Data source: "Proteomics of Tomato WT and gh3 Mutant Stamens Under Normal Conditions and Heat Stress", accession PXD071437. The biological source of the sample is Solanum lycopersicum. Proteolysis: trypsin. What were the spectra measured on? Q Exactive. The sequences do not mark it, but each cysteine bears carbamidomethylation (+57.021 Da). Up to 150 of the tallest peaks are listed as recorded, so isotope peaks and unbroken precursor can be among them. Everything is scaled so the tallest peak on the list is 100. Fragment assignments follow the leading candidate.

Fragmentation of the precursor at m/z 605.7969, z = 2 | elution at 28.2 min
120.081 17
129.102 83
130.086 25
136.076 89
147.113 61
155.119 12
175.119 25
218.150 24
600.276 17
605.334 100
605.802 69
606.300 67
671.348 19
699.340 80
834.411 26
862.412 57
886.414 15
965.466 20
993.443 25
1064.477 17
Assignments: 147.11 y1, 218.15 y2, 600.28 b5, 699.34 b6, 862.41 b7, 993.44 b8, 1064.48 b9, 129.10 y1-18, 130.09 y1-17, 671.35 a6, 834.41 a7, 605.80 precursor^2+, 136.08 imm. Y, 606.30 precursor^2+ iso1
Putative peptide: AREENVYMAK
Reliability: high
Runners-up: none in contention
Intensity explained: 78%
Measured neutral mass: 1209.579 Da
Order not fixed by the main ion series: A1-N5